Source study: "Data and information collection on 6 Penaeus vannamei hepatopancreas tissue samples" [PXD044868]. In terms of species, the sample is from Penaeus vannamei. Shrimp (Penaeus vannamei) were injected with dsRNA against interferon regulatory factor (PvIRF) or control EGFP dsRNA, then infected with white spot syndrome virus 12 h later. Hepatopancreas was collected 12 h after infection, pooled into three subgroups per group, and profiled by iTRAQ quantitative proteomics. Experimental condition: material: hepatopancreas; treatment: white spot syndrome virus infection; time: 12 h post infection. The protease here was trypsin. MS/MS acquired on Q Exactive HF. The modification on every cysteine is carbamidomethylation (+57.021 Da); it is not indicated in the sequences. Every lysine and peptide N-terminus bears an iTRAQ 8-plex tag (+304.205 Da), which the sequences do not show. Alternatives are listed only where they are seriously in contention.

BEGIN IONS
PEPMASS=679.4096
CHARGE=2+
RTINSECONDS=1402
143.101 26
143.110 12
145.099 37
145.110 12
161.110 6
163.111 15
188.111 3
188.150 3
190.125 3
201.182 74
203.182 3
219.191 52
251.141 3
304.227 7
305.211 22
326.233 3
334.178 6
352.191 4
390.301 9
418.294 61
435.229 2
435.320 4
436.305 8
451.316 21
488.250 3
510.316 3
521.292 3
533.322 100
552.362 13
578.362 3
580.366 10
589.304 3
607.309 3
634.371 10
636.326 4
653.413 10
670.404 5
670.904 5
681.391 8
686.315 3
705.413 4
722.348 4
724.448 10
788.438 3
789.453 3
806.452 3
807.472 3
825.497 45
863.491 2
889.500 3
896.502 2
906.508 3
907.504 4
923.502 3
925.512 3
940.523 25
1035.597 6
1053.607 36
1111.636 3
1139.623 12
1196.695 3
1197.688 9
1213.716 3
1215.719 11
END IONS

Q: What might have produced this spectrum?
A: LN(+0.98)TATTK (0.99)

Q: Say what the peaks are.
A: 305.211 cleaved tag, 390.301 a1, 418.294 b1, 451.316 y1, 533.322 b2, 552.362 y2, 634.371 b3, 653.413 y3, 670.404 precursor-H2O++, 670.904 precursor-NH3++, 705.413 b4, 724.448 y4, 788.438 b5-H2O, 806.452 b5, 825.497 y5, 889.500 b6-H2O, 907.504 b6, 923.502 y6-NH3, 940.523 y6

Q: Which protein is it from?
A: Troponin H (C7M84_017087, A0A3R7PA33), residues 185 to 191; the same sequence is also encoded elsewhere (other genes: 1).

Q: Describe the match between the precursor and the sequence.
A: Calculation gives m/z 679.4110, hence an error of -2.0 ppm.